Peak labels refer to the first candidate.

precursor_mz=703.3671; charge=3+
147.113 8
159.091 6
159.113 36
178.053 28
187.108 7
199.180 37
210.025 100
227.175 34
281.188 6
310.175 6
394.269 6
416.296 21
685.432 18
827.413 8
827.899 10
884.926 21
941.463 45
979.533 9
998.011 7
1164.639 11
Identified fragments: 941.463 y16++, 199.180 a2, 227.175 b2, 416.296 y3, 884.926 y15++, 1164.639 y10, 979.533 y8, 147.113 y1, 827.413 y14++, 998.011 y17++
Proposed peptide: ILIDDC[Carbamidomethyl]DVGKFGLMDLRK
Match probability: 90%
Mods: carbamidomethylation on C6
Theoretical neutral mass: 2107.0806 Da
Mass error: -0.5 ppm
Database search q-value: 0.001

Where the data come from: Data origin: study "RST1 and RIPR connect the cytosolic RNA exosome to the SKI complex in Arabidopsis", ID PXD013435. Material from Arabidopsis thaliana was analysed. Conditions of this sample: strain: Col-0; material: flower buds. Protein cleavage by trypsin. These spectra were measured on Q Exactive.